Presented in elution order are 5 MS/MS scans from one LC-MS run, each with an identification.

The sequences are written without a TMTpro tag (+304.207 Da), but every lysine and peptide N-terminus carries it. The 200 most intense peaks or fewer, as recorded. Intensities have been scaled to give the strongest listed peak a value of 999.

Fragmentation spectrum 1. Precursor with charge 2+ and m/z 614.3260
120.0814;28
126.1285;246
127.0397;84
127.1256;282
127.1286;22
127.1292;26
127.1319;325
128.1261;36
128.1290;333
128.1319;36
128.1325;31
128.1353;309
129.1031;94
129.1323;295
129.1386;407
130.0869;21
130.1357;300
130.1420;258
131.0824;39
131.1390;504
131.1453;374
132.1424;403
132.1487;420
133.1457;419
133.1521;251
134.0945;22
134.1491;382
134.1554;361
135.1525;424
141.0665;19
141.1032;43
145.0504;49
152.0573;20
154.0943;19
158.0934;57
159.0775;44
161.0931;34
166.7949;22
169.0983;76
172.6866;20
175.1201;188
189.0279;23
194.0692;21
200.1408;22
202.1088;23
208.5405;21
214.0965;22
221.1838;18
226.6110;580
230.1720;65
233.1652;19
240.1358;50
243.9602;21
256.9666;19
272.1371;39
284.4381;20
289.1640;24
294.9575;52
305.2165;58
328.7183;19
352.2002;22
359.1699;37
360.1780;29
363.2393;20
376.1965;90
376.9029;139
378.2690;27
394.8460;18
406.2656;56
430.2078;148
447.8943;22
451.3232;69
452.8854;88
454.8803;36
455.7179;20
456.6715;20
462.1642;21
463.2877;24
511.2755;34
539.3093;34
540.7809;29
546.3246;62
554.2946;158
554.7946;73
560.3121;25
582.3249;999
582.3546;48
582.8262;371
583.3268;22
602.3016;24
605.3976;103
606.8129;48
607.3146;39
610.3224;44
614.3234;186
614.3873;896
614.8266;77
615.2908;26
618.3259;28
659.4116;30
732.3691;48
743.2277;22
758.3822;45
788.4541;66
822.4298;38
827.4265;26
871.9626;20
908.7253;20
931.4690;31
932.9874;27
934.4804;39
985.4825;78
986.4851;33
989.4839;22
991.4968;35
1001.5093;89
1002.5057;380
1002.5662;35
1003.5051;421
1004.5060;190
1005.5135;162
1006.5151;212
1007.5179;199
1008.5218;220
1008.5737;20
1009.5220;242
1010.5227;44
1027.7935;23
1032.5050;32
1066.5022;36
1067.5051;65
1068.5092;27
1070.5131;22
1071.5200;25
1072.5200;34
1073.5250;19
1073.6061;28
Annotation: y1 +R 175.1201 | y2 +N 289.1640 | y3 +S 376.1965 | y5 +IE 618.3259 | b1 +T 406.2656 | b2 +G 463.2877 | b3 +M[+15.9949] 610.3224 | y1-17 158.0934 | y2-17 272.1371 | y3-17 359.1699 | y7-64 758.3822 | b3-64 546.3246 | b4-64 659.4116 | b5-64 788.4541 | a1 378.2690 | a3 582.3249 | precursor^2+ 614.3234 | intact tag 305.2165 | reporter ion 126.1285 | reporter ion 127.1256 | reporter ion 127.1286 | reporter ion 127.1292 | reporter ion 127.1319 | reporter ion 128.1261 | reporter ion 128.1290 | reporter ion 128.1319 | reporter ion 128.1325 | reporter ion 128.1353 | reporter ion 129.1323 | reporter ion 129.1386 | reporter ion 130.1357 | reporter ion 130.1420 | reporter ion 131.1390 | reporter ion 131.1453 | reporter ion 132.1424 | reporter ion 132.1487 | reporter ion 133.1457 | reporter ion 133.1521 | reporter ion 134.1491 | reporter ion 134.1554 | reporter ion 135.1525 | a3 iso1 583.3268 | precursor^2+ iso1 614.8266
Hits:
* TGM[+15.9949]IESNR, probability 0.99
Formula: C43[13C]7H87N13[15N]2O18S
Explained intensity: 55%
Protein match: Disks large homolog 3 (Dlg3, P70175)
Organism: Mus musculus

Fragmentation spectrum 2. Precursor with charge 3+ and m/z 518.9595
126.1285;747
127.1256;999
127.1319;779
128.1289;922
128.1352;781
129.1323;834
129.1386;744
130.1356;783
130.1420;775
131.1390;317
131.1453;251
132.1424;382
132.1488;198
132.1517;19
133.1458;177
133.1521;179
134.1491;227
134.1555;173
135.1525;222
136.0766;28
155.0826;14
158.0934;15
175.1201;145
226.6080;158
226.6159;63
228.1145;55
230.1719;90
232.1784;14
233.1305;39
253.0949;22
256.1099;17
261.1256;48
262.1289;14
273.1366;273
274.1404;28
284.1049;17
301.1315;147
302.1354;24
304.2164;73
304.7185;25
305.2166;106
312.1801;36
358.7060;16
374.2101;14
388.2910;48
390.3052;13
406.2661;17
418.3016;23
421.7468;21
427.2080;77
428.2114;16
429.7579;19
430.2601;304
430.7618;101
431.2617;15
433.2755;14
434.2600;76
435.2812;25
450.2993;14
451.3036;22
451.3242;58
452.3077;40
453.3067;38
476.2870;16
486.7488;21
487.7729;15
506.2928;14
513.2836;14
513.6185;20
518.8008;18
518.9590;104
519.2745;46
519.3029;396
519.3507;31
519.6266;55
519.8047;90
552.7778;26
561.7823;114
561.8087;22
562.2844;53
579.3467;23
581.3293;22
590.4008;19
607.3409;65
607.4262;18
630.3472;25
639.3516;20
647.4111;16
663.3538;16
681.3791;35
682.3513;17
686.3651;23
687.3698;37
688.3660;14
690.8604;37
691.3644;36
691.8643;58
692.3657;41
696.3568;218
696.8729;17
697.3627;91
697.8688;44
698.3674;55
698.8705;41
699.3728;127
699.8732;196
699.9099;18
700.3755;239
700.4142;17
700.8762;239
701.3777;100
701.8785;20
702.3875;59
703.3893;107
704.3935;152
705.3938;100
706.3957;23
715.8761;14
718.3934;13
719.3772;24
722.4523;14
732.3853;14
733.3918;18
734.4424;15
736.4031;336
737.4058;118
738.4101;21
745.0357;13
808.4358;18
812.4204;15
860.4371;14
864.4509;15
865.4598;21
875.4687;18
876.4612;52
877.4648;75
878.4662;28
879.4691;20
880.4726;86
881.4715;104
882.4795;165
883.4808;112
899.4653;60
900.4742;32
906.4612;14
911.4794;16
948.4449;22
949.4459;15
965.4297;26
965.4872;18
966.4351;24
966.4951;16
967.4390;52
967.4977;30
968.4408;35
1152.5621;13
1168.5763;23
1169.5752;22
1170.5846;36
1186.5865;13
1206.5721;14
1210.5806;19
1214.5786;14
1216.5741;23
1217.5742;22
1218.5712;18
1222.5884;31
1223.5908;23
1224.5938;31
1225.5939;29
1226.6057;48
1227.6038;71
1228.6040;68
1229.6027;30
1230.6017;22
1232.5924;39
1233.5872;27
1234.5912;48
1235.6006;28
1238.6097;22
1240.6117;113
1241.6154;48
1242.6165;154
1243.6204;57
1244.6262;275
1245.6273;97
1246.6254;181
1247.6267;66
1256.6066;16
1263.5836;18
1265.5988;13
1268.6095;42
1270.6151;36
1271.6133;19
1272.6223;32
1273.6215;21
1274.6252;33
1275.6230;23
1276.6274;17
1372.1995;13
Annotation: y1 +K 451.3242 | y2 +R 607.4262 | y2^2+ 304.2164 | y3 +D 722.4523 | y4^2+ +H 430.2601 | y5^2+ +D 487.7729 | b1 +E 434.2600 | b2 +F 581.3293 | b3 +D 696.3568 | b5 +HD 948.4449 | b6^2+ +R 552.7778 | y2-17 590.4008 | y4-17^2+ 421.7468 | a1 406.2661 | precursor-17^3+ 513.2836 | precursor^3+ 518.9590 | intact tag 305.2166 | reporter ion 126.1285 | reporter ion 127.1256 | reporter ion 127.1319 | reporter ion 128.1289 | reporter ion 128.1352 | reporter ion 129.1323 | reporter ion 129.1386 | reporter ion 130.1356 | reporter ion 130.1420 | reporter ion 131.1390 | reporter ion 131.1453 | reporter ion 132.1424 | reporter ion 132.1488 | reporter ion 132.1517 | reporter ion 133.1458 | reporter ion 133.1521 | reporter ion 134.1491 | reporter ion 134.1555 | reporter ion 135.1525 | y2^2+ iso1 304.7185 | y4^2+ iso1 430.7618 | y4^2+ iso2 431.2617 | precursor-17^3+ iso1 513.6185 | b3 iso1 697.3627 | b3 iso2 698.3674 | b5 iso1 949.4459
Hits:
* EFDHDRK, probability 0.90
Formula: C56[13C]14H109N15[15N]4O20
Explained intensity: 57%
Protein match: Microtubule-associated protein 2 (Map2, P20357)
Organism: Mus musculus

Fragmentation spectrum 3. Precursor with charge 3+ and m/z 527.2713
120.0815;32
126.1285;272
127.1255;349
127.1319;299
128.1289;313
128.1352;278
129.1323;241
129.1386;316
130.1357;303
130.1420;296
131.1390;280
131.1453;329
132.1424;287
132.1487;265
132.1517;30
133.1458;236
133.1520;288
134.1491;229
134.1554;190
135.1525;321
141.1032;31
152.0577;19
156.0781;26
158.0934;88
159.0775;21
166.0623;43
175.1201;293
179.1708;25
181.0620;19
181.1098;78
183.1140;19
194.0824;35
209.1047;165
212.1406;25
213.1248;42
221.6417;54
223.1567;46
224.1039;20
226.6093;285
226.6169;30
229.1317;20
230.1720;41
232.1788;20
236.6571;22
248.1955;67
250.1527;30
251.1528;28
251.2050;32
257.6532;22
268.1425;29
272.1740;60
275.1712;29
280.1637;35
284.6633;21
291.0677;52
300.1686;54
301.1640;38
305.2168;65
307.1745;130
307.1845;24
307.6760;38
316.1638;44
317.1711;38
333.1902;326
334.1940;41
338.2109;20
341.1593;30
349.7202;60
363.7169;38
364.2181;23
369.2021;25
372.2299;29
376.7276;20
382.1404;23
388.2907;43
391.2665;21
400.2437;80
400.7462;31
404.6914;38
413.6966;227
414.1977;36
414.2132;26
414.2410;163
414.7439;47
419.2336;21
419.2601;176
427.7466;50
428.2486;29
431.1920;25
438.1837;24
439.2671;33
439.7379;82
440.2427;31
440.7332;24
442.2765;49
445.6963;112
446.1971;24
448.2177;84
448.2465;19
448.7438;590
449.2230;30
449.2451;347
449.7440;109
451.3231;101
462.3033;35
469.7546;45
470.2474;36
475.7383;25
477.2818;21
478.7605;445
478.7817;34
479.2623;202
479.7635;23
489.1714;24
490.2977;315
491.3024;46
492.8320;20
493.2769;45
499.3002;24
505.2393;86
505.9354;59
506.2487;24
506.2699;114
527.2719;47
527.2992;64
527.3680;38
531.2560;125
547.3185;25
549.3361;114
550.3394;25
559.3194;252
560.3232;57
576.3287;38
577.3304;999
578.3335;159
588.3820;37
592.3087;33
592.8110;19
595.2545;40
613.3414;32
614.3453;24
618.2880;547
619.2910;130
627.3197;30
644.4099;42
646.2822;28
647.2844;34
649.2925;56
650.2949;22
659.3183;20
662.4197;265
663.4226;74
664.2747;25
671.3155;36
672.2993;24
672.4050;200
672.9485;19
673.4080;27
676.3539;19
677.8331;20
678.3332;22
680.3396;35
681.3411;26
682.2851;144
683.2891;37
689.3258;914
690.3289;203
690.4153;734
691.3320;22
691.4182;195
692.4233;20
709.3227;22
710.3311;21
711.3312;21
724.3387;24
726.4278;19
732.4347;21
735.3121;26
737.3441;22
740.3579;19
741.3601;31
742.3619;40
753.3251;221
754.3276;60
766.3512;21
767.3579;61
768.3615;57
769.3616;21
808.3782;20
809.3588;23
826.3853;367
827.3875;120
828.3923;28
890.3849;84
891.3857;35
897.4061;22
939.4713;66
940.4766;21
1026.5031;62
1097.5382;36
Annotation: y1 +R 175.1201 | y3 +SA 333.1902 | y4 +D 448.2177 | y5 +M[+15.9949] 595.2545 | y6 +S 682.2851 | y7 +A 753.3251 | y8 +H 890.3849 | y8^2+ 445.6963 | b1 +N 419.2601 | b2 +A 490.2977 | b3 +S 577.3304 | b4 +I 690.4153 | b5^2+ +H 414.2410 | b7^2+ +AS 493.2769 | y1-17 158.0934 | y2-17 229.1317 | y3-17 316.1638 | y4-17 431.1920 | y5-64 531.2560 | y6-64 618.2880 | y6-18 664.2747 | y7-64 689.3258 | y7-18 735.3121 | y8-64 826.3853 | y8-64^2+ 413.6966 | y9-64 939.4713 | y10-64 1026.5031 | y11-64 1097.5382 | b3-18 559.3194 | b4-18 672.4050 | a1 391.2665 | a2 462.3033 | a3 549.3361 | a4 662.4197 | precursor-64^3+ 505.9354 | precursor^3+ 527.2719 | intact tag 305.2168 | reporter ion 126.1285 | reporter ion 127.1255 | reporter ion 127.1319 | reporter ion 128.1289 | reporter ion 128.1352 | reporter ion 129.1323 | reporter ion 129.1386 | reporter ion 130.1357 | reporter ion 130.1420 | reporter ion 131.1390 | reporter ion 131.1453 | reporter ion 132.1424 | reporter ion 132.1487 | reporter ion 132.1517 | reporter ion 133.1458 | reporter ion 133.1520 | reporter ion 134.1491 | reporter ion 134.1554 | reporter ion 135.1525 | y3 iso1 334.1940 | y8-64^2+ iso1 414.1977 | b5^2+ iso1 414.7439 | y8^2+ iso1 446.1971 | y4 iso1 449.2230 | b2 iso1 491.3024 | a3 iso1 550.3394 | b3-18 iso1 560.3232 | b3 iso1 578.3335 | y6-64 iso1 619.2910 | a4 iso1 663.4226 | b4-18 iso1 673.4080 | y6 iso1 683.2891 | y7-64 iso1 690.3289 | y7-64 iso2 691.3320 | b4 iso1 691.4182 | b4 iso2 692.4233 | y7 iso1 754.3276 | y8-64 iso1 827.3875 | y8-64 iso2 828.3923 | y8 iso1 891.3857 | y9-64 iso1 940.4766
Hits:
* NASIHASM[+15.9949]DSAR, probability 0.99
Formula: C57[13C]7H107N19[15N]2O23S
Explained intensity: 69%
Protein match: Phospholipid phosphatase-related protein type 4 (Plppr4, Q7TME0)
Organism: Mus musculus

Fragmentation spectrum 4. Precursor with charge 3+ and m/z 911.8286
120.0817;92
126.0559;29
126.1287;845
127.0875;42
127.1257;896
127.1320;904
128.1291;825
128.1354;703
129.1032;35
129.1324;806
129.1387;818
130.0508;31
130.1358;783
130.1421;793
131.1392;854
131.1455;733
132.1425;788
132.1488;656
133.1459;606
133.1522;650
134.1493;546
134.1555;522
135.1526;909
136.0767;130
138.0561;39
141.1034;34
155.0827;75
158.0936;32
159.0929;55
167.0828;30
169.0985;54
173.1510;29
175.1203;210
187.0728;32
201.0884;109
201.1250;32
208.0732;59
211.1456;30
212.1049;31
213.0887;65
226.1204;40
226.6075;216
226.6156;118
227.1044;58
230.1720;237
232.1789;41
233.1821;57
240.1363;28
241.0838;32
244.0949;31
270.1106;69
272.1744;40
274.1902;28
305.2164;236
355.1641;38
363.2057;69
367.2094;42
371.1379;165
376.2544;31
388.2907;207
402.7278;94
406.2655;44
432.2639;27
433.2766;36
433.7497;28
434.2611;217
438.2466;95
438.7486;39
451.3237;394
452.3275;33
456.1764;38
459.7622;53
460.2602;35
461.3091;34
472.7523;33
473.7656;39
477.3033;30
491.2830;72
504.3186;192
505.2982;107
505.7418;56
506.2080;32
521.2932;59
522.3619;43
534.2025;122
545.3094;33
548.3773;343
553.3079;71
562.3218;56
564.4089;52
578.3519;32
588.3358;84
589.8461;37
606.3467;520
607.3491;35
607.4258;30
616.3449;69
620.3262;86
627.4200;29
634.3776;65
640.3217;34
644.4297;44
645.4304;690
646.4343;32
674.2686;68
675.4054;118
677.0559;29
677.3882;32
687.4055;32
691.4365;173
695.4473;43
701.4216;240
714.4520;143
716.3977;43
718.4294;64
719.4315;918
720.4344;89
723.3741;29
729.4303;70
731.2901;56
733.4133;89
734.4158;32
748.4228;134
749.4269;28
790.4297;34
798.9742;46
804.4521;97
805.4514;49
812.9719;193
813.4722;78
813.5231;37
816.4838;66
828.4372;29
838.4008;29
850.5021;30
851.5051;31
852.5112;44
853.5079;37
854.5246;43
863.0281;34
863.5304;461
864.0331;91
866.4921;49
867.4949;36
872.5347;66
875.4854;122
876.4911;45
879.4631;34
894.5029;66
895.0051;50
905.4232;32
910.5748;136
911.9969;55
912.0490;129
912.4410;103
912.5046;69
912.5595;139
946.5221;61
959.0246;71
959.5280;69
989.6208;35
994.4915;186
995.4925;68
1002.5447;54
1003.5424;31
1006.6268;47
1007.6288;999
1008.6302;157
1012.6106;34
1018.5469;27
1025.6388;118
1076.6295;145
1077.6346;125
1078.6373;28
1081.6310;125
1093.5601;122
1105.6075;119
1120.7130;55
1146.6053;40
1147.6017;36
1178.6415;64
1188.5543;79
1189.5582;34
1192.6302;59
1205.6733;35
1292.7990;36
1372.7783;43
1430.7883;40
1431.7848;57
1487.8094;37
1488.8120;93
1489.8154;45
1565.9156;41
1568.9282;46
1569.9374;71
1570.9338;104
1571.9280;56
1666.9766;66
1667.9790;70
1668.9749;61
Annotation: y1 +R 175.1203 | y5 545.3094 | y6 +A 616.3449 | y7 +L 729.4303 | y8 +H 866.4921 | y8^2+ 433.7497 | y10 +PL 1076.6295 | y11 +E 1205.6733 | y14 +PGA 1430.7883 | y15 +G 1487.8094 | b2 +GE 491.2830 | b3 +E 620.3262 | b4 +L 733.4133 | b5 +A 804.4521 | b6 +A 875.4854 | b7 +A 946.5221 | y1-17 158.0936 | intact tag 305.2164 | reporter ion 126.1287 | reporter ion 127.1257 | reporter ion 127.1320 | reporter ion 128.1291 | reporter ion 128.1354 | reporter ion 129.1324 | reporter ion 129.1387 | reporter ion 130.1358 | reporter ion 130.1421 | reporter ion 131.1392 | reporter ion 131.1455 | reporter ion 132.1425 | reporter ion 132.1488 | reporter ion 133.1459 | reporter ion 133.1522 | reporter ion 134.1493 | reporter ion 134.1555 | reporter ion 135.1526 | b4 iso1 734.4158 | b5 iso1 805.4514 | y8 iso1 867.4949 | b6 iso1 876.4911 | y10 iso1 1077.6346 | y10 iso2 1078.6373 | y14 iso1 1431.7848
Hits:
* GEELAAAGGSVGPGAEPLHLAGLAER, probability 0.90
Formula: C112[13C]7H194N32[15N]2O39
Explained intensity: 52%
Protein match: Spectrin beta chain (Sptbn4, Q8VIE5)
Organism: Mus musculus

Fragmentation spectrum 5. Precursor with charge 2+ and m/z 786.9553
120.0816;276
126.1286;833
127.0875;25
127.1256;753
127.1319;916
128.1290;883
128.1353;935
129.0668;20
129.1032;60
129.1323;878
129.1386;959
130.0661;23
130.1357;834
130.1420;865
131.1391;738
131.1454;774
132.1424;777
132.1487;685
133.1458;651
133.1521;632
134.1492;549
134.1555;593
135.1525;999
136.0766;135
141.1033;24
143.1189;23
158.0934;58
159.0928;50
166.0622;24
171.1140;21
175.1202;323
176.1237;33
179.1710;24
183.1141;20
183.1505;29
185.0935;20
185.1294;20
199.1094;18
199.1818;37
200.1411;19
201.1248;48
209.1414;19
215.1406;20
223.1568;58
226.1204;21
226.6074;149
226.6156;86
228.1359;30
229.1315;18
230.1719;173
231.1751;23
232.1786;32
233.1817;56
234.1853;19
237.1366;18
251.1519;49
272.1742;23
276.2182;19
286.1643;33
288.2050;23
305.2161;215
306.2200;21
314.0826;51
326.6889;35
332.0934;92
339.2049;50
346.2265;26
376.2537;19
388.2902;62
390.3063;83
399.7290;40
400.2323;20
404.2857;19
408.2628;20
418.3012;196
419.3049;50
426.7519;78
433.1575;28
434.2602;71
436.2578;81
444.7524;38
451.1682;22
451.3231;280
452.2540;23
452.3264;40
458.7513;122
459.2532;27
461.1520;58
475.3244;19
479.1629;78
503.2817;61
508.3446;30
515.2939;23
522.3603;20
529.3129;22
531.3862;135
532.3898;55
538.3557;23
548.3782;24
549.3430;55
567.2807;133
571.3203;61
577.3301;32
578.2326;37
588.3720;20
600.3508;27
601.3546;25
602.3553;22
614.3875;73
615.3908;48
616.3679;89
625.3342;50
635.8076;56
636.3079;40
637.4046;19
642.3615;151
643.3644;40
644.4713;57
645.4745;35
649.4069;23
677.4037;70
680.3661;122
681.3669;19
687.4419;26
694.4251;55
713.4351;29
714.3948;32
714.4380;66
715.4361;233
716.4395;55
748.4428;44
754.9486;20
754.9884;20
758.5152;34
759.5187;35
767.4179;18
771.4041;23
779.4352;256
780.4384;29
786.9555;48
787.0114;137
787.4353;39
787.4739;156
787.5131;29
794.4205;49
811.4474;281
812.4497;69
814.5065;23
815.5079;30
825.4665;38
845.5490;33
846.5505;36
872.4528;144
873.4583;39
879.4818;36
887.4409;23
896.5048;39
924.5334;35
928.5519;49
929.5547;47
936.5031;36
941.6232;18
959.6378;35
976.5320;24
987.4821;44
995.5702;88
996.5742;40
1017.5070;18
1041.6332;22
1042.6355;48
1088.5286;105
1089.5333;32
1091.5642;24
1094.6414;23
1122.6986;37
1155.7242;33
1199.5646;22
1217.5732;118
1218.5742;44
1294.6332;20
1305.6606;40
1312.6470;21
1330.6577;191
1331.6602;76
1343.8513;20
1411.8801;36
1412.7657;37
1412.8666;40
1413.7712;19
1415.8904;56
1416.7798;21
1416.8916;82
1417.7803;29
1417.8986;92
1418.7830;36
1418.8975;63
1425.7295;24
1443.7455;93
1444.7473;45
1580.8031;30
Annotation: y1 +K 451.3231 | y2 +W 637.4046 | y3 +G 694.4251 | y4 +M 825.4665 | y5 +A 896.5048 | b1 +M 436.2578 | b2 +L 549.3430 | b3 +Q 677.4037 | b4 +A 748.4428 | b5 +M 879.4818 | b6 +G 936.5031 | a1 408.2628 | a3 649.4069 | precursor^2+ 786.9555 | W immonium 159.0928 | intact tag 305.2161 | reporter ion 126.1286 | reporter ion 127.1256 | reporter ion 127.1319 | reporter ion 128.1290 | reporter ion 128.1353 | reporter ion 129.1323 | reporter ion 129.1386 | reporter ion 130.1357 | reporter ion 130.1420 | reporter ion 131.1391 | reporter ion 131.1454 | reporter ion 132.1424 | reporter ion 132.1487 | reporter ion 133.1458 | reporter ion 133.1521 | reporter ion 134.1492 | reporter ion 134.1555 | reporter ion 135.1525 | intact tag iso1 306.2200 | y1 iso1 452.3264
Hits:
* MLQAMGWK, probability 0.90
Formula: C59[13C]14H119N13[15N]4O16S2
Explained intensity: 63%
Protein match: RNA-binding protein 10 (Rbm10, Q99KG3)
Organism: Mus musculus

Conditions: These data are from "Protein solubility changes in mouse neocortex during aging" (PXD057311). Species of origin: Mus musculus. The study examines how protein solubility changes in mouse neocortex during aging, profiling the insoluble proteome (insolubilome) as a readout of proteostasis. Neocortex tissue fractions from mice of different ages were labelled with 18-plex TMT, pooled and fractionated, so every run contains all conditions. Neocortex tissue fractions run on short gels, in-gel trypsin digestion, TMT 18-plex labelling, pooling, basic pH reverse phase fractionation, nano C18 LC-MS/MS (90 min gradient) in data-dependent HCD mode on an Orbitrap. Recorded for this sample: run type: fraction series; material: neocortex; fraction: basic pH fraction 54. The enzyme used for digestion was trypsin. Instrument: Orbitrap Exploris 480; fragmentation: HCD.